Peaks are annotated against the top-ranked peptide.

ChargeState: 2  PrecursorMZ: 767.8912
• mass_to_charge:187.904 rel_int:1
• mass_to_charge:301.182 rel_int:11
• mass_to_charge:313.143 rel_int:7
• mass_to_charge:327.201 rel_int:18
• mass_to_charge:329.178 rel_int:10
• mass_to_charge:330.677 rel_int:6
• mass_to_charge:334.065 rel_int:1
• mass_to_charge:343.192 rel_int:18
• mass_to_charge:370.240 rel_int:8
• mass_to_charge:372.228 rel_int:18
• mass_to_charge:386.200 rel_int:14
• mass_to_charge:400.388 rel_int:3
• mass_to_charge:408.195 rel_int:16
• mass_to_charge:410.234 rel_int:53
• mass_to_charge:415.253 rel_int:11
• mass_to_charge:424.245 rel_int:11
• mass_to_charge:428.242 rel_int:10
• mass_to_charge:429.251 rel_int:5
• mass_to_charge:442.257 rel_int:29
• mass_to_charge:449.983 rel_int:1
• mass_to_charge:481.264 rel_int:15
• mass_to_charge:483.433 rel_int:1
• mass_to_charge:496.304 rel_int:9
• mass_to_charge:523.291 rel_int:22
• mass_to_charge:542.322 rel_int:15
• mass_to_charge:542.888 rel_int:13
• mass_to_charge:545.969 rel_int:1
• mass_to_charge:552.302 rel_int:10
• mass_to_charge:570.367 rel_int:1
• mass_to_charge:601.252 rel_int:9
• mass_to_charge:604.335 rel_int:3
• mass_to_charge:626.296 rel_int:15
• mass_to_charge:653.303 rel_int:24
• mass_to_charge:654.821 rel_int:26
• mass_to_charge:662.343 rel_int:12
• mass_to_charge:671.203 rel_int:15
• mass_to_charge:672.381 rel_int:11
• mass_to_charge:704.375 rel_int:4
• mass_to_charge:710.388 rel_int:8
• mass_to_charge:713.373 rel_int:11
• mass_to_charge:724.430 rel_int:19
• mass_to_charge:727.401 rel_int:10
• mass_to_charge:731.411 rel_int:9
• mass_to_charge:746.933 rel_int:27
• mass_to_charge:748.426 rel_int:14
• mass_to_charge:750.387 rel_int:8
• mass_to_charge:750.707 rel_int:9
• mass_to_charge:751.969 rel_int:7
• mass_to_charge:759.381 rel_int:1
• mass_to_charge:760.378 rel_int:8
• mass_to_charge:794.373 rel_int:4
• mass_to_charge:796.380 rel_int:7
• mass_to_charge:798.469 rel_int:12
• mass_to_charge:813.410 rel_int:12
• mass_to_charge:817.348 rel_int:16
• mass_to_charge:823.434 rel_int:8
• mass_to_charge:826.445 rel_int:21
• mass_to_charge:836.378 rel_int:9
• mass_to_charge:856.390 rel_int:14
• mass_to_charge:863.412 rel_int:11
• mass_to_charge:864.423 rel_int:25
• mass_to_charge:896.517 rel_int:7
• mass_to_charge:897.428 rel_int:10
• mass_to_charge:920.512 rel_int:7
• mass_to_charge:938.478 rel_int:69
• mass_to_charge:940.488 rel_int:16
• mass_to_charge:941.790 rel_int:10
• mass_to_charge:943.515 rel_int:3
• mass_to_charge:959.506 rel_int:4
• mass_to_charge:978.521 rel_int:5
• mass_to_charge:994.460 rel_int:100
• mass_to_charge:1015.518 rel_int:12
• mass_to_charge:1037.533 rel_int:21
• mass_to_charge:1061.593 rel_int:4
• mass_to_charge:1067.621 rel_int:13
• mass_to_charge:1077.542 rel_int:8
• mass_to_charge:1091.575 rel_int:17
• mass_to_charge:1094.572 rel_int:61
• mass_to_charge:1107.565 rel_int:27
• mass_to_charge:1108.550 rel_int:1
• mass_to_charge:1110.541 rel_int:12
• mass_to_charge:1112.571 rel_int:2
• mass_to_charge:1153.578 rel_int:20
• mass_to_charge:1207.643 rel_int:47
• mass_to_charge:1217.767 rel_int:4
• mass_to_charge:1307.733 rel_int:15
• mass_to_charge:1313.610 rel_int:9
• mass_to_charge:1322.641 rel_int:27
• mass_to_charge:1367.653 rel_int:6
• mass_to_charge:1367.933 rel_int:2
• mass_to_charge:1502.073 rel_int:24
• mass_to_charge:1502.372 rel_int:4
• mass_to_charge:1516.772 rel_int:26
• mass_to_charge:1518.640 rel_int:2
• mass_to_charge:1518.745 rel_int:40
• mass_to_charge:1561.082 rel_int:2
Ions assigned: 408.195: y3, 863.412: y7, 994.460: y8, 1107.565: y9, 1322.641: y11, 327.201: b3, 428.242: b4, 672.381: b6, 653.303: y11-NH3^2, 410.234: b4-H2O, 759.381: p-NH3^2, 329.178: internal LNT
Best hit: VLNTIMDNIITC(+57.02)K, very likely, 95%
PTMs: carbamidomethylation on C12 | Calculated monoisotopic mass: 1533.7895 Da | Bond coverage: 6 of 12 | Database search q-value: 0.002 | Species: Periconia digitata | Specificity: one end was not made by the enzyme | Stretches of unproven order: V1-L2, D7-I10, T11-K13

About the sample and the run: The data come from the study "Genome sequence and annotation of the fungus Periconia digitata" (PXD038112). This one is from Periconia digitata. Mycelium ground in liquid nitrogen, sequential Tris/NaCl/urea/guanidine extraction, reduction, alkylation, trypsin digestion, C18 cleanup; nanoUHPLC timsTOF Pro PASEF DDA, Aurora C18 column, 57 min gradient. Recorded for this sample: strain: Y3 (CNCM I-4278); material: mycelium. Protease for the digest: trypsin. Mass spectrometer: timsTOF Pro.